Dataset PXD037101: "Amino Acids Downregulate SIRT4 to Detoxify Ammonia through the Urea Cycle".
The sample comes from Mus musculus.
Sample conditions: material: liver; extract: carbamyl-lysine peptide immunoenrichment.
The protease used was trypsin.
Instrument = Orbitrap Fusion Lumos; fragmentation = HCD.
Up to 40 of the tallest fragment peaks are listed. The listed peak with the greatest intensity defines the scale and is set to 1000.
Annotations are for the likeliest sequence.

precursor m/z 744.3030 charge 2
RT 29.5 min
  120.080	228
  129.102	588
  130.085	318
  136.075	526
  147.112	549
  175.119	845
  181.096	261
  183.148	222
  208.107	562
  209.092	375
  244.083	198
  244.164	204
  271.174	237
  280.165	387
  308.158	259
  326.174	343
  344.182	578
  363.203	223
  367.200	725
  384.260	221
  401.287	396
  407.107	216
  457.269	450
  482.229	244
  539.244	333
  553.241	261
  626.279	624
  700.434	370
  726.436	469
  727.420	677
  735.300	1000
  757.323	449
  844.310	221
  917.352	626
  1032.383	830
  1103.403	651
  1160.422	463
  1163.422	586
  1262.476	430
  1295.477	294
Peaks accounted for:
147.112,y1 +K
367.200,y3 +GY
482.229,y4 +D
539.244,y5 +G
626.279,y6 +S
757.323,y7 +M
917.352,y8 +C[+57.0215]
1032.383,y9 +D
1163.422,y10 +M
1262.476,y11 +V
129.102,y1-H2O
130.085,y1-NH3
208.107,b2-H2O
209.092,b2-NH3
308.158,b3-NH3
553.241,b5-H2O
844.310,b7-H2O
1103.403,b10-H2O
1160.422,b11-H2O
735.300,parent-H2O^2
407.107,int(MDC[+57.0215])
136.075,Y immonium
Best match: QPVMDC[+57.0215]MSGDGYK
Assignment confidence: 99%
Formula: C60H94N16O22S3; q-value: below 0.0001; Protein: Bile salt export pump (Abcb11, Q9QY30); Taxon: Mus musculus